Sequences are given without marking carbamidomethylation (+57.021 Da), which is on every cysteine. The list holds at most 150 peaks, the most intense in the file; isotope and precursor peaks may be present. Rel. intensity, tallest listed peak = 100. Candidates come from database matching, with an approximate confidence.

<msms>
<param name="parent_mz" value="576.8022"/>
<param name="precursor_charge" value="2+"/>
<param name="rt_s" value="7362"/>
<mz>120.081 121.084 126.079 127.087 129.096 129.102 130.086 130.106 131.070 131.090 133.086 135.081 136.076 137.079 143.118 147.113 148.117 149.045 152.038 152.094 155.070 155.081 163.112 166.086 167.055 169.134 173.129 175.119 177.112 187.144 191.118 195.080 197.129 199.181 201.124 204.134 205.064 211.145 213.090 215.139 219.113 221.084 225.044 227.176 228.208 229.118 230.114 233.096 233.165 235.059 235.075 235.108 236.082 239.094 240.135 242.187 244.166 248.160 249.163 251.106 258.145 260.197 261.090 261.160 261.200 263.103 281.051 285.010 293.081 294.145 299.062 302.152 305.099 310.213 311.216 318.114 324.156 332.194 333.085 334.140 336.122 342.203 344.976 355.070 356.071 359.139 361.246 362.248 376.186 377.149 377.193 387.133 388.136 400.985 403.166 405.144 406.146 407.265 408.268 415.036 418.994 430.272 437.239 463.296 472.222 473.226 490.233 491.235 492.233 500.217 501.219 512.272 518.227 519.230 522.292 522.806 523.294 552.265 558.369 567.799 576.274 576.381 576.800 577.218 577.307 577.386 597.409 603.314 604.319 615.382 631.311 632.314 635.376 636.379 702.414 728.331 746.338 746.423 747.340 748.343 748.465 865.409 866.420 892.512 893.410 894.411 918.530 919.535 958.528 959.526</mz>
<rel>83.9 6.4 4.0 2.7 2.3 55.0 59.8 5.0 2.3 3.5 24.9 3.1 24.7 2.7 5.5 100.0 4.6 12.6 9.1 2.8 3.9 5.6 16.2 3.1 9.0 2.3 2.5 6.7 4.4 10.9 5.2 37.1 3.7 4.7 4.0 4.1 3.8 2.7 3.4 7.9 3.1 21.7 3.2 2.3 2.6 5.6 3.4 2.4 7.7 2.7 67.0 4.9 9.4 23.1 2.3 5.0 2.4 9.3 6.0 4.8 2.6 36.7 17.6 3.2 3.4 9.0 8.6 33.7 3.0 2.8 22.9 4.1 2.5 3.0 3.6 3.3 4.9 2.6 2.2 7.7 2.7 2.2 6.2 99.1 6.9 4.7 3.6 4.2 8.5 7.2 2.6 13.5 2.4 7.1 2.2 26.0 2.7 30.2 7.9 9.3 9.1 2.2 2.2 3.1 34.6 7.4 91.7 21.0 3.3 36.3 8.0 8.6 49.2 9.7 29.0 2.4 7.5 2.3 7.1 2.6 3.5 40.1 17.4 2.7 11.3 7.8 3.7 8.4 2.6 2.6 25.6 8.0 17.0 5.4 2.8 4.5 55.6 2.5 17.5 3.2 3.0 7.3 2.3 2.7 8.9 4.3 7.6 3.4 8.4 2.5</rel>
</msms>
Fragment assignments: y1 +K = 147.113; y2 +L = 260.197; y3 +F = 407.265; y4 +D = 522.292; b5 = 631.311; b6 +D = 746.338; b7 +F = 893.410; y1-18 = 129.102; y1-17 = 130.086; y2-18 = 242.187; b6-18 = 728.331; a5 = 603.314; a7 = 865.409; prec-18^2 = 567.799; prec^2 = 576.800; internal-DFL = 376.186; immonium F = 120.081; immonium F iso1 = 121.084; y1-18 iso1 = 130.106; y1-17 iso1 = 131.090; y1 iso1 = 148.117; y2 iso1 = 261.200; internal-DFL iso1 = 377.193; y3 iso1 = 408.268; y4 iso1 = 523.294; prec^2 iso1 = 577.307; a5 iso1 = 604.319; b5 iso1 = 632.314; b6 iso1 = 747.340; b6 iso2 = 748.343; a7 iso1 = 866.420; b7 iso1 = 894.411
Suggested sequence: [+42.0106]-LKSEMDFLK
Match confidence: fairly high
Mods: acetylation on the N-terminus | Elemental formula: C52H85N11O16S | Monoisotopic mass: 1151.5896 Da | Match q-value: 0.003 | Order not fixed by the main ion series: L1-M5

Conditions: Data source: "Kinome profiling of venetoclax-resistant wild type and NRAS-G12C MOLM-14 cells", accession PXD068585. This sample is of Homo sapiens origin. The sample: strain: MOLM-14; material: cells; genotype: NRAS G12C; extract: multiplexed kinase inhibitor bead enrichment. Enzyme: trypsin. Fragment spectra were generated by HCD and measured on Q Exactive HF.